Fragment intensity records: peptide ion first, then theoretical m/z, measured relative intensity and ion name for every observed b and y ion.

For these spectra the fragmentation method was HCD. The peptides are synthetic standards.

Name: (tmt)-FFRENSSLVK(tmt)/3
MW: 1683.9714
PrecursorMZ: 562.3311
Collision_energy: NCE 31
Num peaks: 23
238.176 4 y2++
294.718 3 y3++
340.708 18 b3++
376.276 85 y1+
377.239 7 b1+
405.229 14 b4++
462.250 15 b5++
475.344 100 y2+
505.766 15 b6++
524.307 11 b2+
549.282 22 b7++
581.343 3 y8++
588.428 49 y3+
605.825 32 b8++
654.877 17 y9++
655.359 41 b9++
675.460 33 y4+
762.492 16 y5+
876.535 13 y6+
1005.578 12 y7+
1097.558 4 b7+
1210.642 8 b8+
1309.710 11 b9+

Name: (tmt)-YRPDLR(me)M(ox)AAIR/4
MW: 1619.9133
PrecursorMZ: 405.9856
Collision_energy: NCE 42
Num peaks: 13
175.119 70 y1+
275.171 18 b2++
288.203 14 y2+
323.697 4 b3++
348.877 7 b6+++
359.240 22 y3+
381.211 100 b4++
393.234 23 b1+
430.277 34 y4+
430.760 3 y7++
437.753 8 b5++
549.335 3 b2+
761.414 3 b4+

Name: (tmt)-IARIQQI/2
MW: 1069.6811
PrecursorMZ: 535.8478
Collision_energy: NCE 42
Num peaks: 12
132.102 22 y1+
260.160 10 y2+
342.242 25 b4++
343.254 5 b1+
388.219 2 y3+
406.271 100 b5++
470.301 27 b6++
570.393 40 b3+
683.477 36 b4+
728.441 3 y6+
811.535 35 b5+
939.594 5 b6+

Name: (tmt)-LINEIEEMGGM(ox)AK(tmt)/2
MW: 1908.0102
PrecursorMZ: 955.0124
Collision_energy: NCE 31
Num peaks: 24
343.254 100 b1+
376.276 66 y1+
447.313 37 y2+
456.338 77 b2+
570.381 34 b3+
594.348 6 y3+
651.370 9 y4+
699.424 83 b4+
708.391 27 y5+
812.508 54 b5+
839.432 22 y6+
941.551 45 b6+
968.474 18 y7+
1070.593 55 b7+
1097.517 24 y8+
1201.634 31 b8+
1210.601 16 y9+
1258.655 14 b9+
1315.677 13 b10+
1339.644 7 y10+
1453.686 22 y11+
1462.712 4 b11+
1533.749 7 b12+
1566.771 12 y12+